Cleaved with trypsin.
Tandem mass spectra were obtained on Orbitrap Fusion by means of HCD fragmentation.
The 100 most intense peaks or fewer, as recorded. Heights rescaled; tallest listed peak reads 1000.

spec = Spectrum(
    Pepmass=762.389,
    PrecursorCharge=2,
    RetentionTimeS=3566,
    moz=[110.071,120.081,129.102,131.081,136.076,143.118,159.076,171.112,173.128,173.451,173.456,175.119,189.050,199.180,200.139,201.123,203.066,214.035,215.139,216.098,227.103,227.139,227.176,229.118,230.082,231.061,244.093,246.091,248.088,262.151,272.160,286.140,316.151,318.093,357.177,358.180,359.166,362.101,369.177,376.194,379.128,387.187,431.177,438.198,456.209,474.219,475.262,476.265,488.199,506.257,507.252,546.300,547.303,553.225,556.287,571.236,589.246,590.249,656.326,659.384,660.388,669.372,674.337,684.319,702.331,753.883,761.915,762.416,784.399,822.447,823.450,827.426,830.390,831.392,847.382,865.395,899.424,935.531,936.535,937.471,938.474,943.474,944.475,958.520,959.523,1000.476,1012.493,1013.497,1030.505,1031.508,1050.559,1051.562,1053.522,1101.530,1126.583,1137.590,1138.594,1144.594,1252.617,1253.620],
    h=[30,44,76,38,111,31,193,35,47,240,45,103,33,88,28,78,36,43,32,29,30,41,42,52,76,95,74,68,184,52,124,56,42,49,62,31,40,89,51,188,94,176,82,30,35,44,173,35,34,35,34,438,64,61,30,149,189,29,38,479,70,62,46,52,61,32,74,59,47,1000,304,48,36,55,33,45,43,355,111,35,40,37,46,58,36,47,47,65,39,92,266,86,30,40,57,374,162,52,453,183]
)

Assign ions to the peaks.
131.081 = a2, 136.076 = imm Y, 143.118 = int GL-CO, 159.076 = b2, 171.112 = int GL, 175.119 = y1, 201.123 = int LD-CO, 203.066 = int DS, 229.118 = int LD, 262.151 = y2, 272.160 = b3, 286.140 = int GLD, 316.151 = int LDS, 318.093 = int DSD, 359.166 = y3-NH3, 369.177 = b4-H2O, 376.194 = y3, 387.187 = b4, 431.177 = int LDSD, 456.209 = b5-H2O, 474.219 = b5, 475.262 = y4, 476.265 = y4 isotope, 546.300 = y5, 547.303 = y5 isotope, 571.236 = b6-H2O, 589.246 = b6, 590.249 = b6 isotope, 659.384 = y6, 660.388 = y6 isotope, 674.337 = a7, 684.319 = b7-H2O, 702.331 = b7, 753.883 = p-NH3++, 822.447 = y7, 823.450 = y7 isotope, 847.382 = b8-H2O, 865.395 = b8, 935.531 = y8, 936.535 = y8 isotope, 1031.508 = b10-H2O, 1050.559 = y9, 1051.562 = y9 isotope, 1137.590 = y10, 1138.594 = y10 isotope, 1252.617 = y11, 1253.620 = y11 isotope

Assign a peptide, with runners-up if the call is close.
TGLDSDIYLAVNSR
ID confidence: very strong, 99%
Likely co-fragmented peptide: TKDNEELLSIMND (2+, m/z 761.36): 248.088 = y2, 379.128 = y3, 830.390 = b7, 943.474 = b8, 1030.505 = b9